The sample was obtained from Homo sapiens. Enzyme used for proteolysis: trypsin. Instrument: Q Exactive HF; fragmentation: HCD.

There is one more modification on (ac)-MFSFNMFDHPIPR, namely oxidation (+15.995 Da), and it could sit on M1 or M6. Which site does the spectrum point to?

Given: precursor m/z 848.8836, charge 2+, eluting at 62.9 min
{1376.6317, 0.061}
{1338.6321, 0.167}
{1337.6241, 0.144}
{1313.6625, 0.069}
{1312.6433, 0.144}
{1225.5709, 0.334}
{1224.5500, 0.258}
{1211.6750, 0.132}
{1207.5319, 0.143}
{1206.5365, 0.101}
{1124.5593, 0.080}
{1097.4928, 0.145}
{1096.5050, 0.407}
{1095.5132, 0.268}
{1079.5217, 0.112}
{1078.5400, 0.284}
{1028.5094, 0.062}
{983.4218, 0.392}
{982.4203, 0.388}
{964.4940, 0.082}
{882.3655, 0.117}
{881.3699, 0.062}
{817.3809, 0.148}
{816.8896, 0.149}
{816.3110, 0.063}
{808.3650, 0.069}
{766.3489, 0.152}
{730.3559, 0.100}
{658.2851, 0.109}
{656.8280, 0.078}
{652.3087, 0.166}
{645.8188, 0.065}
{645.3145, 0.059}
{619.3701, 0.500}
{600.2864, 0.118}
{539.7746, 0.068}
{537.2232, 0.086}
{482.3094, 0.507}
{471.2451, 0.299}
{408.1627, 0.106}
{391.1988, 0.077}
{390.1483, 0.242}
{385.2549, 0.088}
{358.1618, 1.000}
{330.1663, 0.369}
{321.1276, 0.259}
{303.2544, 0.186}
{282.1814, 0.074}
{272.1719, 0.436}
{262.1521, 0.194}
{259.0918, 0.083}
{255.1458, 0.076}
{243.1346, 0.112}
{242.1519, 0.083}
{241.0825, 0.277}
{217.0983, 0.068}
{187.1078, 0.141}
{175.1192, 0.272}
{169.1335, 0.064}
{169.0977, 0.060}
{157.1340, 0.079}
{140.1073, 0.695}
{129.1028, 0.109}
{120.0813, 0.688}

The peptide is (ac)-MFSFNM(ox)FDHPIPR, with the modification on M6. A fit to b2 at 321.1276, b3 at 408.1627 and y8 at 1028.5094 is obtained with M6 and not with M1.

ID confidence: 99%
Labelled peaks:
120.0813: imm(F)
175.1192: y1
255.1458: y2-NH3
272.1719: y2
321.1276: b2
385.2549: y3
390.1483: b3-H2O
408.1627: b3
482.3094: y4
537.2232: b4-H2O
619.3701: y5
645.3145: y10++
645.8188: y10++ iso1
816.3110: b6
816.8896: precursor-CH4SO++
1028.5094: y8
1078.5400: y9-CH4SO
1312.6433: y11-CH4SO
1376.6317: y11